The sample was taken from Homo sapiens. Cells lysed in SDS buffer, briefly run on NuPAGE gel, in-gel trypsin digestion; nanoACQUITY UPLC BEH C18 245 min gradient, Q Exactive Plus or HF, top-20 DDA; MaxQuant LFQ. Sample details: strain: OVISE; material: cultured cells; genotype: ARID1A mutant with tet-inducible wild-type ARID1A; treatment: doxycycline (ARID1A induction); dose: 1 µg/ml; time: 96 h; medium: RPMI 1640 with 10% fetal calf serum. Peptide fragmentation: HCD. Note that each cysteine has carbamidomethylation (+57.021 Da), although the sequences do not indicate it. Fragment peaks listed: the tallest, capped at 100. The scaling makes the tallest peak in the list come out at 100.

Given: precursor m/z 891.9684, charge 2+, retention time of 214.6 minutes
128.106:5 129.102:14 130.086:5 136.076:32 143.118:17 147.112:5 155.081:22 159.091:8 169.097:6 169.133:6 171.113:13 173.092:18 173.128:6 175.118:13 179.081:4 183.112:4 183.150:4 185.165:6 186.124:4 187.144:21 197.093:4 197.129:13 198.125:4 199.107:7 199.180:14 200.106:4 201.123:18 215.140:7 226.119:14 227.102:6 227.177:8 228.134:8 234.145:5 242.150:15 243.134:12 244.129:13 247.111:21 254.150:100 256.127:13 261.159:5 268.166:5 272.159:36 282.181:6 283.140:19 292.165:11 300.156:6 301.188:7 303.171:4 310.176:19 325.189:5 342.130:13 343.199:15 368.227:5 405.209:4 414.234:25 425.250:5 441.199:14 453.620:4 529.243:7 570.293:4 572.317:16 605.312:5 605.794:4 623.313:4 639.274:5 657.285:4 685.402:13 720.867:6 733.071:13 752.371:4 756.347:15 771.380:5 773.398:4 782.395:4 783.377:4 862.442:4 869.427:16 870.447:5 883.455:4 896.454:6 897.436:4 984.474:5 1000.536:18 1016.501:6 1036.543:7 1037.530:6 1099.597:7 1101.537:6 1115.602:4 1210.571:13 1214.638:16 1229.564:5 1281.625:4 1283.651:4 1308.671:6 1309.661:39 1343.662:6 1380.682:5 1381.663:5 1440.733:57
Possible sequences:
- ATVAPEDVSEVIFGHVL	0.99
PTMs: none | Formula: C81H127N19O26 | Mass error: +1.3 ppm | Intensity explained: 36% | Bond coverage: 11 of 16 | From protein: Acetyl-CoA acetyltransferase, cytosolic (ACAT2, Q9BWD1) | Location: 45-61 | Stretches of unproven order: A1-T2, S9-V11, H15-L17
Assignments:
b3-H2O	254.15
y13	1440.73
b3	272.16
b2-H2O	155.08
y9	1000.54
b2	173.09
y11	1214.64
y5	572.32
b4	343.20
int PEDV	441.20
int PED	342.13
y6	685.40
y10	1099.60
y12	1343.66
y13^2	720.87
b4-H2O	325.19
y3	368.23
int VAP	268.17
y4	425.25
b8	783.38
prec-NH3^2	883.46